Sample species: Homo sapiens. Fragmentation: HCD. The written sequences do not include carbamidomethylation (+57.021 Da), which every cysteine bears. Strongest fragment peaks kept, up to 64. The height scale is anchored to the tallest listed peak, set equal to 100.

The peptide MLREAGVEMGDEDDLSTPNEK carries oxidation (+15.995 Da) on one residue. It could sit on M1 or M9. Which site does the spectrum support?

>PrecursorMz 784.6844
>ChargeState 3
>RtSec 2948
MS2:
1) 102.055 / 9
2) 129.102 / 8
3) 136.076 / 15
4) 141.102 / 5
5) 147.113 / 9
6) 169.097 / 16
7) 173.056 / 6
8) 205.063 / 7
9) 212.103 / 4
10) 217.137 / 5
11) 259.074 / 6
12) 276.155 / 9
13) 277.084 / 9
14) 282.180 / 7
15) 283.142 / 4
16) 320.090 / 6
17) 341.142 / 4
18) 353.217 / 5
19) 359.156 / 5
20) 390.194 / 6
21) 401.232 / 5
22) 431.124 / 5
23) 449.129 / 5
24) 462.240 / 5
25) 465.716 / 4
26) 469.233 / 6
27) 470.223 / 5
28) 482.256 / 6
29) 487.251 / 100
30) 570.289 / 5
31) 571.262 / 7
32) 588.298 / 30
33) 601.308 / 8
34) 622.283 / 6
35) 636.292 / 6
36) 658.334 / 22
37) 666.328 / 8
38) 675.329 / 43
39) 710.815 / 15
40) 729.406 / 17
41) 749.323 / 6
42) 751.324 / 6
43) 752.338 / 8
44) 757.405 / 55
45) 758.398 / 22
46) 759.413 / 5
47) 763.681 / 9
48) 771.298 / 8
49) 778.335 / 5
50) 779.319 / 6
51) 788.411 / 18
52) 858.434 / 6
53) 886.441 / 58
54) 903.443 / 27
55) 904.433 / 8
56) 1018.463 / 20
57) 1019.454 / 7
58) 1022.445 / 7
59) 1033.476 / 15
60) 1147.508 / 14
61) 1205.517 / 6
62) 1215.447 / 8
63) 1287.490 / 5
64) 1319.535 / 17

The residue carrying it is M9: MLREAGVEM[+15.9949]GDEDDLSTPNEK. Looking at b6 at 658.334, b7 at 757.405 and b8 at 886.441, the match is with M9, not with M1.

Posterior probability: 0.99
Peak identities:
- 147.113: y1
- 276.155: y2
- 390.194: y3
- 487.251: y4
- 588.298: y5
- 675.329: y6
- 788.411: y7
- 903.443: y8
- 1018.463: y9
- 1147.508: y10
- 401.232: b3
- 601.308: b5
- 658.334: b6
- 757.405: b7
- 886.441: b8
- 1033.476: b9
- 1205.517: b11
- 129.102: y1-H2O
- 469.233: y4-H2O
- 470.223: y4-NH3
- 570.289: y5-H2O
- 571.262: y5-NH3
- 217.137: a2
- 729.406: a7
- 173.056: internal GD
- 205.063: internal M[+15.9949]G
- 212.103: internal PN
- 259.074: internal EM[+15.9949]-H2O
- 277.084: internal EM[+15.9949]
- 320.090: internal M[+15.9949]GD
- 341.142: internal PNE
- 102.055: Imm-E